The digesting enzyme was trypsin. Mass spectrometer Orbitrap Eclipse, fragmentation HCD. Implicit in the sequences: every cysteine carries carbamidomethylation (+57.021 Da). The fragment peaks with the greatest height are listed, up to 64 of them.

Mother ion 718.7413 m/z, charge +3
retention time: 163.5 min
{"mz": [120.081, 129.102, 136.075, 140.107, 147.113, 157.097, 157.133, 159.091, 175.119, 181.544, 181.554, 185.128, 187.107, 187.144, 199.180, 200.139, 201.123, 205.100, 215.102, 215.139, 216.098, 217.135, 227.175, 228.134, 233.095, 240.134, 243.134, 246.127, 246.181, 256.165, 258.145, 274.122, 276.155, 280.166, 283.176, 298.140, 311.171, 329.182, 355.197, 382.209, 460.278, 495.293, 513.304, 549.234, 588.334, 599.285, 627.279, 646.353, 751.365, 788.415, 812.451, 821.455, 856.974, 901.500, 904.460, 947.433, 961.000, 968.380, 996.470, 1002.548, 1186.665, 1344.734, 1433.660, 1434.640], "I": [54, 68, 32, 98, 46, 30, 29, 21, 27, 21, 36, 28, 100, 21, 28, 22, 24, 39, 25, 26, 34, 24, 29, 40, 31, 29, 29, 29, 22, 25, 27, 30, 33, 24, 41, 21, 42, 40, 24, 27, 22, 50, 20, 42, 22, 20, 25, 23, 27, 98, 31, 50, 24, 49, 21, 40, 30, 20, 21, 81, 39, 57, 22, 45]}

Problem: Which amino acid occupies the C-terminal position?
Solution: Lysine, written K.

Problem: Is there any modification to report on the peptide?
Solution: Yes, record propionylation on K12.

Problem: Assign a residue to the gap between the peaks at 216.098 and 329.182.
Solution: The residue matching the gap of 113.084 is leucine or isoleucine (L/I), residue mass 113.084.

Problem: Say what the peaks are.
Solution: 129.102 [y1-18], 147.113 [y1], 216.098 [b3], 258.145 [y2-18], 276.155 [y2], 311.171 [b4-18], 329.182 [b4], 460.278 [y4], 495.293 [b6-18], 513.304 [b6], 588.334 [y5], 788.415 [y7], 812.451 [y15-18^2], 821.455 [y15^2], 856.974 [y16^2], 901.500 [y8], 1002.548 [y9], 1186.665 [y10], 1344.734 [y12]

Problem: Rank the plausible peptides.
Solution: GGTILAPTVSAK[Propionyl]TIAEQLAEK, high